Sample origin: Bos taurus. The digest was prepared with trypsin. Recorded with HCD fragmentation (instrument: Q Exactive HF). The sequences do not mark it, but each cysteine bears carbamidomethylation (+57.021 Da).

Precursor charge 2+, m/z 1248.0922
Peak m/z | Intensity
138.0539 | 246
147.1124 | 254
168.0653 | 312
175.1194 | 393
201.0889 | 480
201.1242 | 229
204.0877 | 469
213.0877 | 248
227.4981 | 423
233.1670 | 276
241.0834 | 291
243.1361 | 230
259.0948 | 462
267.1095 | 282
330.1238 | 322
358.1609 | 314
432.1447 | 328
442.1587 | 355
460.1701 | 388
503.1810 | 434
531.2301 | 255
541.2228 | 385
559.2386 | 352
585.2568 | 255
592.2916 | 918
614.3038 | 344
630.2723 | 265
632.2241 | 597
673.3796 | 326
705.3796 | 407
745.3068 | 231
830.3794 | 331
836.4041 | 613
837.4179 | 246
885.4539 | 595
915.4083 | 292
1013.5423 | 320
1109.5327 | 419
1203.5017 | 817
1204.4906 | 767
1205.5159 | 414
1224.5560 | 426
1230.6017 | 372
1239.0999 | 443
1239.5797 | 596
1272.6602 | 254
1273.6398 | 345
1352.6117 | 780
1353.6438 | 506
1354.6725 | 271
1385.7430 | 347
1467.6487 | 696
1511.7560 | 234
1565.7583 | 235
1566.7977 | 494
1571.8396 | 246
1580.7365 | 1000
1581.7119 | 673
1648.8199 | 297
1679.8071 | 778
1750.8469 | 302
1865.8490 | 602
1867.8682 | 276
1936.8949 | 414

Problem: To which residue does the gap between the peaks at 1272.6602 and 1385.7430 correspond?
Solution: The step is 113.0828; leucine or isoleucine (L/I) has residue mass 113.0841 and matches it.

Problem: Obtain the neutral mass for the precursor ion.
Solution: Taking the proton mass 1.00728 off the m/z and then multiplying by 2 gives 2494.170 Da.

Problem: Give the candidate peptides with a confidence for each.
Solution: [+42.0106]-MEEAEYESVLCVKPDVHVYR
Estimated probability: 90%
Next best: nothing close

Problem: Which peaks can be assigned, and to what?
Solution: y1 = 175.12; y5 = 673.38; y7 = 885.45; y10 = 1272.66; y11 = 1385.74; y13 = 1571.84; b3 = 432.14; b4 = 503.18; b5 = 632.22; b10-H2O = 1205.52; precursor-NH3^2+ = 1239.58

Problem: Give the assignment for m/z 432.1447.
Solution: m/z: 432.1447 | Ion: b3 | Description: the first 3 residues (MEE), charge 1+

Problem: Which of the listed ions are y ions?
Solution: y1, y5, y7, y10, y11 and y13.